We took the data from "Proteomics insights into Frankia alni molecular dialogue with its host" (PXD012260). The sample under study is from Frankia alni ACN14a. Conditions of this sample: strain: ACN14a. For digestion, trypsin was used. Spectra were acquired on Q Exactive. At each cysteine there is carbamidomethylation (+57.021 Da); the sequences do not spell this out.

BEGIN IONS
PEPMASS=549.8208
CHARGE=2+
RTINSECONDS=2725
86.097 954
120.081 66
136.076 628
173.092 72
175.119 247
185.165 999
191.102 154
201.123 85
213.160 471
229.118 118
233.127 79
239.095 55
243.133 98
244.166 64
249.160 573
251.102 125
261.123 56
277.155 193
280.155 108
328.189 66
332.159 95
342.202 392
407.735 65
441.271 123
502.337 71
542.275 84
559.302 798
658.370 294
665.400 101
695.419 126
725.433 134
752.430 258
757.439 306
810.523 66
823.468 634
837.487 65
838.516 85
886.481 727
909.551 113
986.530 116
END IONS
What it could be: {"VIEVVPGMVR": "99%"}
PTMs: none
Elemental formula: C49H87N13O13S
Precursor error: +0.3 ppm
Bond coverage: 5 of 9
Species: Frankia alni
Neutral mass: 1097.627 Da
Order not fixed by the main ion series: V1-I2, P6-V9
Ion assignments: 86.10 [Imm-L/I]; 175.12 [y1]; 185.17 [a2]; 201.12 [internal EV-CO]; 213.16 [b2]; 229.12 [internal EV]; 243.13 [internal IE]; 280.16 [y5++]; 328.19 [internal EVV]; 342.20 [b3]; 441.27 [b4]; 542.28 [y5-NH3]; 559.30 [y5]; 658.37 [y6]; 757.44 [y7]; 886.48 [y8]
Looks chimeric with: LYASYLITR (2+), giving 277.16 [b2]; 502.34 [y4]; 665.40 [y5]; 752.43 [y6]; 823.47 [y7]; 986.53 [y8]